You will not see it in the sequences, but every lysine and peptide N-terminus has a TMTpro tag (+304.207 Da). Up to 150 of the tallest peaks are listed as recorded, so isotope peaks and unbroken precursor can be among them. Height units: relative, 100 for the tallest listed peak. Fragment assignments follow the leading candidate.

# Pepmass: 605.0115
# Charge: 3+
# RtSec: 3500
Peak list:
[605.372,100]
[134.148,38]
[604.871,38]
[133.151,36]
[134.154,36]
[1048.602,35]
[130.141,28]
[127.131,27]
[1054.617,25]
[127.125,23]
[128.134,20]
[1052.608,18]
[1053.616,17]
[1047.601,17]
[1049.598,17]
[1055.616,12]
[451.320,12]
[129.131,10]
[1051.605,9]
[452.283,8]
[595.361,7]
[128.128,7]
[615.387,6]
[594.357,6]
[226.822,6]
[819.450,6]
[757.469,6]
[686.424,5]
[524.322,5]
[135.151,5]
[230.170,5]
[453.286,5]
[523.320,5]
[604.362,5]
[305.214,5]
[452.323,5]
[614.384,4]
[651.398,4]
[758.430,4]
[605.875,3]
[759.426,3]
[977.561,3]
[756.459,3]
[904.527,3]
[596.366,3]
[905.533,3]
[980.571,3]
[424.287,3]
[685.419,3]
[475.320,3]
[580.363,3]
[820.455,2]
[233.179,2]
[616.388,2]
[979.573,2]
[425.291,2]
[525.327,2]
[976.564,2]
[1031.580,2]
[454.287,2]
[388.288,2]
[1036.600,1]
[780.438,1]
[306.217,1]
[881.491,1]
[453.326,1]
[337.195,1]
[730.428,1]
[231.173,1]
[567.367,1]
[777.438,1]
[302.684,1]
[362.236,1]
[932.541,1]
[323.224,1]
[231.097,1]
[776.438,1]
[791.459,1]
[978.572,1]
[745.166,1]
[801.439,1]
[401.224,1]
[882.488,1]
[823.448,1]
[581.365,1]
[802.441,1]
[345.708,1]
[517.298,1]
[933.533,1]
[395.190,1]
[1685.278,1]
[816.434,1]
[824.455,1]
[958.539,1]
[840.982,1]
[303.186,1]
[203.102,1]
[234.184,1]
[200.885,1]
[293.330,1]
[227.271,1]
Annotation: 127.13 -> reporter; 127.13 -> reporter; 128.13 -> reporter; 128.13 -> reporter; 129.13 -> reporter; 130.14 -> reporter; 133.15 -> reporter; 134.15 -> reporter; 134.15 -> reporter; 135.15 -> reporter; 305.21 -> intact tag; 306.22 -> intact tag isotope; 362.24 -> b1; 451.32 -> y1; 452.32 -> y1 isotope; 453.33 -> y1 2nd isotope; 475.32 -> b2; 580.36 -> y2; 581.37 -> y2 isotope; 651.40 -> y3; 780.44 -> y4; 791.46 -> a5; 801.44 -> b5-18; 802.44 -> b5-18 isotope; 819.45 -> b5; 820.46 -> b5 isotope; 881.49 -> y5; 882.49 -> y5 isotope; 932.54 -> b6; 976.56 -> y6-18
Top hit: GIESQITEAEK (90%)
Chemical formula: C66[13C]14H135N15[15N]4O27
Mass error: +0.0 ppm
Share of listed intensity explained: 39%
Backbone bonds with an ion: 8 of 10
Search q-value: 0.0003
Protein: site-specific DNA-methyltransferase (adenine-specific) (hsdM, Q6MH61)
Position in protein: 563-573
Protein's organism: Bdellovibrio bacteriovorus
Order taken from the database: E3-Q5

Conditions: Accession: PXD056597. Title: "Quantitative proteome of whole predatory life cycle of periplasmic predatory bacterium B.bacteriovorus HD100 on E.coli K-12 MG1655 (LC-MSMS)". The specimen is from Bdellovibrio bacteriovorus HD100. Sample details: strain: HD100 and K-12 MG1655; material: cell pellet; genotype: wild type; medium: Ca/HEPES buffer. The sample was digested using trypsin. Data were collected on Orbitrap Fusion Lumos.